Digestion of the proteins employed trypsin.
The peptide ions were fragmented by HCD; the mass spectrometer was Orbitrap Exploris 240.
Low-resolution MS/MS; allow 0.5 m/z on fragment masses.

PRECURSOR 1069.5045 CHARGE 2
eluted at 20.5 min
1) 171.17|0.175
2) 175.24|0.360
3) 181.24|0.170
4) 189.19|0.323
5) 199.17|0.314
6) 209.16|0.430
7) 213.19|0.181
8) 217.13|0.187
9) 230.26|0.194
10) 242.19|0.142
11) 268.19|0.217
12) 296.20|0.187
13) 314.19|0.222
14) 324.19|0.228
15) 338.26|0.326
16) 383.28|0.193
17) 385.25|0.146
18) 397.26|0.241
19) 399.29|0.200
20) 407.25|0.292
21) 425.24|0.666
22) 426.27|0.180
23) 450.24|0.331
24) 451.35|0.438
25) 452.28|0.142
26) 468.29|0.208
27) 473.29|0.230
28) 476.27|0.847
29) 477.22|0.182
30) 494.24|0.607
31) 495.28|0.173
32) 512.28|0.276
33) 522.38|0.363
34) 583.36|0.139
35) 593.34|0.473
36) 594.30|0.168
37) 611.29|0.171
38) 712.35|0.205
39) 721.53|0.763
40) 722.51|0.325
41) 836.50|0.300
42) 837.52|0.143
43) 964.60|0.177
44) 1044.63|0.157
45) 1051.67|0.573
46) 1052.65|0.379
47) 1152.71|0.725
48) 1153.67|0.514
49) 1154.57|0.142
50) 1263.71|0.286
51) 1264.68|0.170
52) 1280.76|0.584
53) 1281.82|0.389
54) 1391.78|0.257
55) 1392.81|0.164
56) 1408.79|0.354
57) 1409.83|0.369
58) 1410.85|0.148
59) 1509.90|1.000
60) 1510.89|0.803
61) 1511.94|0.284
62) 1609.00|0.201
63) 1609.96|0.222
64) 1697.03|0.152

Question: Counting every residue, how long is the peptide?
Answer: Length: 19 residues.

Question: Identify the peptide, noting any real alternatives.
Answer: EPDTSVTQQTSQDQAALYR
Estimated confidence: 0.99

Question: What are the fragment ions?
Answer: 175.24 (y1), 199.17 (a2), 209.16 (b2-H2O), 314.19 (a3), 324.19 (b3-H2O), 338.26 (y2), 425.24 (b4-H2O), 426.27 (b4-H2O isotope), 451.35 (y3), 452.28 (y3 isotope), 512.28 (b5-H2O), 522.38 (y4), 593.34 (y5), 594.30 (y5 isotope), 611.29 (b6-H2O), 712.35 (b7-H2O), 721.53 (y6), 722.51 (y6 isotope), 836.50 (y7), 837.52 (y7 isotope), 964.60 (y8), 1051.67 (y9), 1052.65 (y9 isotope), 1152.71 (y10), 1153.67 (y10 isotope), 1263.71 (y11-NH3), 1264.68 (y11-NH3 isotope), 1280.76 (y11), 1281.82 (y11 isotope), 1391.78 (y12-NH3), 1392.81 (y12-NH3 isotope), 1408.79 (y12), 1409.83 (y12 isotope), 1509.90 (y13), 1510.89 (y13 isotope), 1609.00 (y14), 1609.96 (y14 isotope)

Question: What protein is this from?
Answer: Peroxisomal multifunctional enzyme type 2 (LOC409986, A0A7M7H4U4), residues 477 to 495.

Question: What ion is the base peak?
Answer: Identity of m/z 1509.90: y13 - the last 13 residues (TQQTSQDQAALYR), charge 1+.

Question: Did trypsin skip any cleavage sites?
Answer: No.

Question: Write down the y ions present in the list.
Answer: y1, y2, y3, y4, y5, y6, y7, y8, y9, y10, y11, y12, y13 and y14.